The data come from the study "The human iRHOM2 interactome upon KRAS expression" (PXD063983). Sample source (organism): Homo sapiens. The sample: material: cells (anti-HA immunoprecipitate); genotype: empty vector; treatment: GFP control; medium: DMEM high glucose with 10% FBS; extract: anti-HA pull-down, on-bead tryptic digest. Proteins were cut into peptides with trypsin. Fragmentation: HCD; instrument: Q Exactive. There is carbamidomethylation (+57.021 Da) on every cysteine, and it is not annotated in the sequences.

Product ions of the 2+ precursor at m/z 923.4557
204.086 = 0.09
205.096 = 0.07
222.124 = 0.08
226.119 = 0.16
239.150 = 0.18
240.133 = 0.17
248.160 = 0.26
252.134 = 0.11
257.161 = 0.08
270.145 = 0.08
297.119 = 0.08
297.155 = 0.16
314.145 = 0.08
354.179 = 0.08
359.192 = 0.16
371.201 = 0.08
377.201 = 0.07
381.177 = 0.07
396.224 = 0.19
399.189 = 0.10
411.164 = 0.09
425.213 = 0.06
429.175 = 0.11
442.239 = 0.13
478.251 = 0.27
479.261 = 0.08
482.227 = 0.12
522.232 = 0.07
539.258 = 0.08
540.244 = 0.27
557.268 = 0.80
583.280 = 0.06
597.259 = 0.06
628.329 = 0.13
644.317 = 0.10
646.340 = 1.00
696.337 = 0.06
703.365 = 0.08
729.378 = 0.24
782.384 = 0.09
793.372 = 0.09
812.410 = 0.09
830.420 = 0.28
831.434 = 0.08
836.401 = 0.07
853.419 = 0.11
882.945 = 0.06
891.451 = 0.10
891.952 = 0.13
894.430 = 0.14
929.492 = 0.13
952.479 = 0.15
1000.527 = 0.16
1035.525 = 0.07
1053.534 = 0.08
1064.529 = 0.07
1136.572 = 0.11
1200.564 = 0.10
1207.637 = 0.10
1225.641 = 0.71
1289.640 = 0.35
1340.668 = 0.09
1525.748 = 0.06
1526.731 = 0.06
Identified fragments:
248.160  y2
377.201  y3
478.251  y4
646.340  y6
793.372  y7
894.430  y8
1064.529  y10
1289.640  y12
257.161  b2
371.201  b3
442.239  b4
557.268  b5
782.384  b7
853.419  b8
952.479  b9
1053.534  b10
1200.564  b11
359.192  y3-H2O
628.329  y6-H2O
729.378  y7-CH4SO
830.420  y8-CH4SO
929.492  y9-CH4SO
1000.527  y10-CH4SO
1225.641  y12-CH4SO
1340.668  y13-CH4SO
1525.748  y15-CH4SO
239.150  b2-H2O
240.133  b2-NH3
354.179  b3-NH3
425.213  b4-NH3
539.258  b5-H2O
540.244  b5-NH3
836.401  b8-NH3
1035.525  b10-H2O
1136.572  b11-CH4SO
891.451  parent-CH4SO++
226.119  int(PQ)
252.134  int(PAT-H2O)
270.145  int(PAT)
297.155  int(PQA)
314.145  int(QNA)
396.224  int(PQAV)
399.189  int(PATE)
429.175  int(QNAD)
891.952  parent-CH4SO++ isotope
Putative IDs:
  KQNADPQAVTM[+15.9949]PATETK, very strong, 99%
Monoisotopic mass: 1844.8938 Da
Precursor mass error: +1.6 ppm
Matched intensity: 84%
Cleavages seen: 12 of 16
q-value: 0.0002
Protein: Melanoma-associated antigen D2 (MAGED2, Q9UNF1)